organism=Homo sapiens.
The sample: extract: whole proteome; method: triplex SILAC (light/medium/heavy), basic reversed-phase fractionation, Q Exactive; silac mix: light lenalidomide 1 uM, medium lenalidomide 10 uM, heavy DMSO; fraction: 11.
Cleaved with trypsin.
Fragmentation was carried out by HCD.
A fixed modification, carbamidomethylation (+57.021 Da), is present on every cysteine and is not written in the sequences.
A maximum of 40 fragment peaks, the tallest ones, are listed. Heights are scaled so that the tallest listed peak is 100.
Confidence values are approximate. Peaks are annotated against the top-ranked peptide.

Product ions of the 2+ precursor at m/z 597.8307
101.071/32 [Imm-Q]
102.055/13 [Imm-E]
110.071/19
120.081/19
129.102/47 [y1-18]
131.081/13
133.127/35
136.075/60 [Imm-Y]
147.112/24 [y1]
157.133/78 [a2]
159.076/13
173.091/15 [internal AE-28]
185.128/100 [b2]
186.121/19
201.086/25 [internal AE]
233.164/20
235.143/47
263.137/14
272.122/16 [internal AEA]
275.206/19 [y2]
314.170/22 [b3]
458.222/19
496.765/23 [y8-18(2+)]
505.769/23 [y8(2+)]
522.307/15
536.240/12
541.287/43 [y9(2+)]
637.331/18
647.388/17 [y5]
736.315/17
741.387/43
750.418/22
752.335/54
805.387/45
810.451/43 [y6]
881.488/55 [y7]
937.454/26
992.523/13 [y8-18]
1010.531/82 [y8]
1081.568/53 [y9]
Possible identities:
#1 IAEAYQMLKK 0.99
Modified residues: none
Molecular formula: C54H91N13O15S
Theoretical neutral mass: 1193.6478 Da
Error: -0.8 ppm
Source protein: ADP-ribosylation factor-binding protein GGA1 (GGA1, Q9UJY5)
Protein's organism: Homo sapiens
Neutral mass: 1193.647 Da